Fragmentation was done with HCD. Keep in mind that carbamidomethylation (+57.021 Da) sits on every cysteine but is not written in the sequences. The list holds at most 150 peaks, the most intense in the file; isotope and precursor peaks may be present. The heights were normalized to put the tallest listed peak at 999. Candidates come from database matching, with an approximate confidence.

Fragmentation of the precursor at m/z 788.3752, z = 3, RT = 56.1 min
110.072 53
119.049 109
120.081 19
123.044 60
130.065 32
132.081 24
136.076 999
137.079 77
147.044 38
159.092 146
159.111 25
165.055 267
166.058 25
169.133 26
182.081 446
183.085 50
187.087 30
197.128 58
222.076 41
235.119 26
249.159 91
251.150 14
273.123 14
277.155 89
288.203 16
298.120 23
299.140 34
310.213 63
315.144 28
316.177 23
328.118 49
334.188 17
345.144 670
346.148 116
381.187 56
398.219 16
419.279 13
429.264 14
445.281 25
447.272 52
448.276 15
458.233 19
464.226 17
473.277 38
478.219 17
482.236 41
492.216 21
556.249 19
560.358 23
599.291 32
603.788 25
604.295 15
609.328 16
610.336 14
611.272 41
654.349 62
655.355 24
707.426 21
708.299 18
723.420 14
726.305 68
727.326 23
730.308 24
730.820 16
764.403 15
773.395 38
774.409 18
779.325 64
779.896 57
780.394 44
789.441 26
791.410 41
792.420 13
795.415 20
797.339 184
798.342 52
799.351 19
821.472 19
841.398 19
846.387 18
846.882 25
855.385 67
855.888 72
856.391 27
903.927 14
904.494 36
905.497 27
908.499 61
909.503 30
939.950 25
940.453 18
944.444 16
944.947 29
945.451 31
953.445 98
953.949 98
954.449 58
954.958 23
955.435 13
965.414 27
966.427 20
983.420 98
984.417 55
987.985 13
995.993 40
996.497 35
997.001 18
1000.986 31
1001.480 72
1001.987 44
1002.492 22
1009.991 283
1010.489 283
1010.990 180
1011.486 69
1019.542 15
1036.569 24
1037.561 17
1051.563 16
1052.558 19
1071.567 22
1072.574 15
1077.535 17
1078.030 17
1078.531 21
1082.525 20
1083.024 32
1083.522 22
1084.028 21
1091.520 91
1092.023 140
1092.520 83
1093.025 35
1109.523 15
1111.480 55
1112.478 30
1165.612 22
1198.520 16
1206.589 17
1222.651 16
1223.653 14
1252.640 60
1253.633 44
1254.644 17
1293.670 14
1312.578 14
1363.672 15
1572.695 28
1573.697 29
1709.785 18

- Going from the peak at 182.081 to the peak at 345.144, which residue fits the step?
  Delta = 163.063; match: tyrosine (Y) (residue mass 163.063).

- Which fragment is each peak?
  [(182.081, "y1"), (345.144, "y2"), (458.233, "y3"), (654.349, "y5"), (791.410, "y6"), (904.494, "y7"), (1051.563, "y8"), (1165.612, "y9"), (1252.640, "y10"), (381.187, "b4"), (482.236, "b5"), (611.272, "b6"), (726.305, "b7"), (797.339, "b8"), (983.420, "b9"), (492.216, "b9(2+)"), (1111.480, "b10"), (556.249, "b10(2+)"), (1198.520, "b11"), (730.308, "b13(2+)"), (1572.695, "b14"), (1709.785, "b15"), (855.385, "b15(2+)"), (903.927, "b16(2+)"), (953.445, "b17(2+)"), (1009.991, "b18(2+)"), (1091.520, "b19(2+)"), (1363.672, "y11-NH3"), (464.226, "b5-H2O"), (708.299, "b7-H2O"), (779.325, "b8-H2O"), (965.414, "b9-H2O"), (846.387, "b15-H2O(2+)"), (846.882, "b15-NH3(2+)"), (944.444, "b17-H2O(2+)"), (944.947, "b17-NH3(2+)"), (1000.986, "b18-H2O(2+)"), (1001.480, "b18-NH3(2+)"), (1082.525, "b19-H2O(2+)"), (1083.024, "b19-NH3(2+)"), (159.111, "a2"), (169.133, "int. PV-CO"), (197.128, "int. PV"), (235.119, "int. HP"), (249.159, "int. IY-CO"), (251.150, "int. LH"), (277.155, "int. IY"), (310.213, "int. PVI"), (315.144, "int. WQ"), (334.188, "int. HPV"), (398.219, "int. FLH"), (447.272, "int. LHPV"), (473.277, "int. PVIY"), (110.072, "imm(H)"), (120.081, "imm(F)"), (136.076, "imm(Y)"), (159.092, "imm(W)"), (137.079, "imm(Y)+i"), (183.085, "y1+i"), (346.148, "y2+i"), (448.276, "int. LHPV+i"), (655.355, "y5+i"), (792.420, "y6+i"), (798.342, "b8+i"), (799.351, "b8+2i"), (855.888, "b15(2+)+i"), (856.391, "b15(2+)+2i"), (905.497, "y7+i"), (945.451, "b17-NH3(2+)+i"), (953.949, "b17(2+)+i"), (954.449, "b17(2+)+2i"), (954.958, "b17(2+)+3i"), (984.417, "b9+i"), (1001.987, "b18-NH3(2+)+i"), (1002.492, "b18-NH3(2+)+2i"), (1010.489, "b18(2+)+i"), (1010.990, "b18(2+)+2i"), (1011.486, "b18(2+)+3i"), (1052.558, "y8+i"), (1083.522, "b19-NH3(2+)+i"), (1084.028, "b19-NH3(2+)+2i"), (1092.023, "b19(2+)+i"), (1092.520, "b19(2+)+2i"), (1093.025, "b19(2+)+3i"), (1112.478, "b10+i"), (1253.633, "y10+i"), (1254.644, "y10+2i"), (1573.697, "b14+i")]

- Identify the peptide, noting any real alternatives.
  SVGHTEDAWQSNFLHPVIYY
Conf.: 99%

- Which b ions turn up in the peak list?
  b4, b5, b6, b7, b8, b9, b10, b11, b13, b14, b15, b16, b17, b18 and b19.

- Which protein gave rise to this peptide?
  FAD-dependent oxidoreductase domain-containing protein 2 (FOXRED2, Q8IWF2), residues 516 to 535.